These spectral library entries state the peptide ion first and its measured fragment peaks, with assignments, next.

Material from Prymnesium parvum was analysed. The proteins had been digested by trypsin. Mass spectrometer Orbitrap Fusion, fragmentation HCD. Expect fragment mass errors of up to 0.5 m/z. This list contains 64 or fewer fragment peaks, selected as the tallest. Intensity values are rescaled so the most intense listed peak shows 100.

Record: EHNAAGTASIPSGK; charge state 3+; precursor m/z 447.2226
129.17   18 <y1-18>
130.12   9
131.12   4
141.10   5
145.11   4
147.20   15 <y1>
149.09   8
157.14   7
158.11   4
159.15   8
167.13   5
173.14   10
175.18   4
185.12   7
186.14   12 <y2-18>
187.12   4
194.63   6
197.19   4
201.14   4
204.22   35 <y2>
216.13   5
221.11   4
224.12   5
242.16   7
249.13   9 <b2-18>
260.10   6
261.16   20
267.16   15 <b2>
273.20   6 <y3-18>
283.18   5
291.20   26 <y3>
301.21   7
309.16   5
318.11   4
343.04   9
344.73   5
351.14   5
352.26   5
353.64   5
359.15   4
360.10   4
360.96   17
362.98   8
363.31   5
370.28   12 <y4-18>
381.12   11 <b3 or y8^2>
388.23   100 <y4>
402.27   6
412.26   5
429.21   5
430.25   10
431.17   4
434.20   14 <b4-18>
452.22   14 <b4>
501.36   7 <y5>
505.17   9 <b5-18>
523.28   11 <b5>
580.20   8 <b6>
588.35   15 <y6>
659.43   7 <y7>
663.32   9 <b7-18>
681.31   4 <b7>
803.41   6
821.33   7 <b9-18>
Est. probability: 99%

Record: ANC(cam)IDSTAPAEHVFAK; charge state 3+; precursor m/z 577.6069
133.20   5
136.08   4
141.12   7
147.16   4 <y1>
158.21   3 <a2>
169.13   6 <b2-17>
173.18   100
173.60   3
174.13   22
175.11   8
186.11   9 <b2>
199.23   3
201.15   52 <y2-17>
202.13   10
203.13   4
218.21   3 <y2>
229.11   3
233.18   29
234.14   11
244.22   3
246.17   15
247.18   3
255.15   6
261.17   9
262.24   4
268.15   5
274.20   34
275.20   10
286.12   11
292.13   7
303.19   4
304.15   4
323.26   6
346.12   8 <b3>
348.23   17 <y3-17>
349.18   9
357.15   4
365.24   5 <y3>
389.23   6
414.10   3
435.24   6
449.68   14 <y8^2>
464.31   3 <y4>
476.25   4
477.26   3
534.30   7
563.29   17
564.32   11
601.24   3 <y5>
674.32   3
675.25   3
692.35   36
693.31   42 <y13^2>
730.41   3 <y6>
752.41   4
801.49   5 <y7>
805.40   16
806.41   31
898.51   32 <y8>
952.49   16 <y9-17>
953.49   84
954.49   7
969.56   6 <y9>
1272.58   4 <y12>
Est. probability: 99%

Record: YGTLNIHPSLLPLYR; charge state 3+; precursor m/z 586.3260
136.09   95 <immonium Y>
136.40   13
157.11   56 <y1-18>
159.14   10
175.11   45 <y1>
183.18   23
187.11   19
193.20   10 <a2>
197.15   13
201.21   20
205.06   96
211.15   16
215.12   30
221.05   24 <b2>
229.14   20
232.11   8
233.06   67
235.09   12
243.14   9
246.07   11
288.09   9
300.29   11
308.18   14
322.05   8 <b3>
329.23   8
354.18   8
367.15   9
385.28   18
397.21   8
413.17   13
414.30   89
416.18   9
464.81   60
465.26   30
526.26   8
527.20   32
527.55   13
531.24   9 <b5-18 or y4-17>
548.30   42 <y4>
556.00   8
591.87   8
613.33   8
617.34   8
621.32   37
622.36   8
640.34   45
653.39   7
661.43   9 <y5>
711.43   45
768.86   12 <y13^2>
797.45   18 <y14^2>
816.63   13
817.45   15
826.56   100
831.54   26
832.27   8
832.60   11
861.49   15 <y7>
928.54   17
929.54   13
939.64   81
958.68   57 <y8>
1095.40   8
1095.86   8
Est. probability: 99%